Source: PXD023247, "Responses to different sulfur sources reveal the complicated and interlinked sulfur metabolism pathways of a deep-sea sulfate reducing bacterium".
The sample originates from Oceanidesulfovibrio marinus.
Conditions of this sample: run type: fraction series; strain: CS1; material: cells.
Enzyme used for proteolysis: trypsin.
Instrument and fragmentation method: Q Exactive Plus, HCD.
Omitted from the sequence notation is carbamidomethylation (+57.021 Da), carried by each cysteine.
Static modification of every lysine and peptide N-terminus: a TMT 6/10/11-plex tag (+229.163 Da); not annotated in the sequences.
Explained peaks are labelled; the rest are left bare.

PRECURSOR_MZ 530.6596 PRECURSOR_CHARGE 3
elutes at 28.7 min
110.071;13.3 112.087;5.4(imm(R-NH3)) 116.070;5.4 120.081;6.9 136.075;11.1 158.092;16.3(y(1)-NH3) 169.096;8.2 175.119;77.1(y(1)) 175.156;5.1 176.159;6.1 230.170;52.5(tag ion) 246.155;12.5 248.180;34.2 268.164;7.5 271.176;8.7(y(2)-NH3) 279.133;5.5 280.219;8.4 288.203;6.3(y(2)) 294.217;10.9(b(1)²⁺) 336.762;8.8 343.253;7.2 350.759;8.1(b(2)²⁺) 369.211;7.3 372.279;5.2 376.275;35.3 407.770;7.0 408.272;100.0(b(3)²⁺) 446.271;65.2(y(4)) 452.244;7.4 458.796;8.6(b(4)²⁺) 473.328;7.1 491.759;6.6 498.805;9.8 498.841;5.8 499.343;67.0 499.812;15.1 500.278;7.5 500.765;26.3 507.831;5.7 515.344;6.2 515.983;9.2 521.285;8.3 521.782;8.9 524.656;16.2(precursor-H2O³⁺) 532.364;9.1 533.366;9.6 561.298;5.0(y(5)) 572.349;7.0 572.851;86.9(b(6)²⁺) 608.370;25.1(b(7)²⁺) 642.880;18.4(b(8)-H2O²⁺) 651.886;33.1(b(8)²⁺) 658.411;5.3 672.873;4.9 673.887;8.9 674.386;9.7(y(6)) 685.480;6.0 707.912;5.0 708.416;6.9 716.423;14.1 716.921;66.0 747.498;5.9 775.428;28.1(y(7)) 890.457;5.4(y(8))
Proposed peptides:
- KIDTLDASIR: 99%
Elemental formula: C64[13C]8H126N16[15N]2O21
Backbone bonds with an ion: 9 of 9
Order taken from the database: none